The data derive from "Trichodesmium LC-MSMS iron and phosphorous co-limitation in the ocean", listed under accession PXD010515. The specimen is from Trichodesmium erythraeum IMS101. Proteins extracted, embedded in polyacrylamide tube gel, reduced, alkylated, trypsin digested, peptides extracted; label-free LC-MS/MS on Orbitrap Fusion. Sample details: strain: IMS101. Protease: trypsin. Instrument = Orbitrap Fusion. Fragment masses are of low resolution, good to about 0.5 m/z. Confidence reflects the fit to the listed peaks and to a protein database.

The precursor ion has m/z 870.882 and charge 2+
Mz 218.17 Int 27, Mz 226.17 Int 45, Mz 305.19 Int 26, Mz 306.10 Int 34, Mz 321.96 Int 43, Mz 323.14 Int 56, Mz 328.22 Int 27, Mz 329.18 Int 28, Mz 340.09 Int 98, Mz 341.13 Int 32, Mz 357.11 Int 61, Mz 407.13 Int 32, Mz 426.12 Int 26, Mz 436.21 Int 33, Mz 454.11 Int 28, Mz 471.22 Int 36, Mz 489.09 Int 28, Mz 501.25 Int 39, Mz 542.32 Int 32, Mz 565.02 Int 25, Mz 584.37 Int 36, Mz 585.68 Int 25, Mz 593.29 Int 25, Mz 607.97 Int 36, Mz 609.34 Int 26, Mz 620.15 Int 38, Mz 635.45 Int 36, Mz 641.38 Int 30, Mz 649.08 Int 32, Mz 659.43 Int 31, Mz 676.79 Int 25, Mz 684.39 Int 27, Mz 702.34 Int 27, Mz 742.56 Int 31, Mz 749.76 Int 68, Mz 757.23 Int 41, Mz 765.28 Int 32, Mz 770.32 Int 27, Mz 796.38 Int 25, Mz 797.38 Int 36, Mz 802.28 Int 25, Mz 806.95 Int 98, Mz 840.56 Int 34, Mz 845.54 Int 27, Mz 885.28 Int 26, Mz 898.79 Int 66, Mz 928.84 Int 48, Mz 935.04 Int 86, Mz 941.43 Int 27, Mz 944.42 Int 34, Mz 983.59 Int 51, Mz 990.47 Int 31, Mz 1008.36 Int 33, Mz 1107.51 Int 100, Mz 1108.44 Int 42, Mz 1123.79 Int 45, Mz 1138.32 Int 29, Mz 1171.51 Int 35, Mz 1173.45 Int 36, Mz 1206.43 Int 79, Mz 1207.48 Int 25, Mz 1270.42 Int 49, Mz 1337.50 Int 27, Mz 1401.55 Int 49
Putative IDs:
  NPQMVYDQAEEM[+15.9949]AAK (confidence 0.99)
PTMs: oxidation on M12
Elemental formula: C72H113N19O27S2
Calculated monoisotopic mass: 1739.7495 Da
Share of listed intensity explained: 20%
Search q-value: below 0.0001
From protein: SSU ribosomal protein S1P (Tery_4663, Q10VU3)
Residues: 277-291
Taxon: Trichodesmium erythraeum
Measured neutral mass: 1739.749 Da
Order not shown by the fragments: N1-Q3, D7-Q8, A9-E10, M12-A13, A14-K15
Interpreted peaks: y2 at 218.17; b3-NH3 at 323.14; b3 at 340.09; y4 at 436.21; b4-NH3 at 454.11; b4 at 471.22; y5 at 565.02; y7 at 765.28; y9 at 1008.36; y10 at 1171.51; y11 at 1270.42; y12 at 1401.55